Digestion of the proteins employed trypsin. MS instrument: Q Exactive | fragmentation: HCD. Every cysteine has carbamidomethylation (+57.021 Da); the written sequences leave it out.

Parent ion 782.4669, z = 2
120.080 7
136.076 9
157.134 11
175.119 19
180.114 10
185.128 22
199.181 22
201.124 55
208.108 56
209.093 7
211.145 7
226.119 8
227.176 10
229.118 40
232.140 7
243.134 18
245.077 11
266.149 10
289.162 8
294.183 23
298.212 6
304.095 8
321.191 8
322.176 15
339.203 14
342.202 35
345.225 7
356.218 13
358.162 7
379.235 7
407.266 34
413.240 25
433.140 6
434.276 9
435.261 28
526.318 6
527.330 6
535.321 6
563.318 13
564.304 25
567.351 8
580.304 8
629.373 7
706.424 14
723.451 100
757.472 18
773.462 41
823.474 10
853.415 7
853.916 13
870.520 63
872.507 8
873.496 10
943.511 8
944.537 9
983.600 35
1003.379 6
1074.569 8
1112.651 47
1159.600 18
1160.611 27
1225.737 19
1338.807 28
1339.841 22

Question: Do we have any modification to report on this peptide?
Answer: No, there is none to report.

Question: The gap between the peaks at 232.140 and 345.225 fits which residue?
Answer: Gap 113.085: leucine or isoleucine (L/I), residue mass 113.084.

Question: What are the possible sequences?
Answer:
  QPLLEIFPPALLGR: 0.99

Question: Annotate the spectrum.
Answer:
m/z 723.451: y7
m/z 870.520: y8
m/z 208.108: b2-H2O
m/z 1112.651: y10
m/z 773.462: precursor-H2O 2+
m/z 983.600: y9
m/z 435.261: b4-NH3
m/z 1338.807: y12
m/z 564.304: b5-NH3
m/z 185.128: int AL
m/z 199.181: int LL-CO
m/z 175.119: y1
m/z 1225.737: y11
m/z 243.134: int LE
m/z 322.176: b3-NH3
m/z 339.203: b3
m/z 706.424: y7-NH3
m/z 356.218: int LLE
m/z 563.318: b5-H2O
m/z 157.134: int AL-CO
m/z 227.176: int LL
m/z 823.474: b7-H2O
m/z 266.149: int PPA
m/z 434.276: b4-H2O
m/z 321.191: b3-H2O
m/z 226.119: b2
m/z 120.080: Imm-F
m/z 211.145: int PL
m/z 345.225: y3
m/z 379.235: int PPAL
m/z 209.093: b2-NH3
m/z 232.140: y2
m/z 298.212: int ALL

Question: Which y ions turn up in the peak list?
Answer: y1, y2, y3, y7, y8, y9, y10, y11 and y12.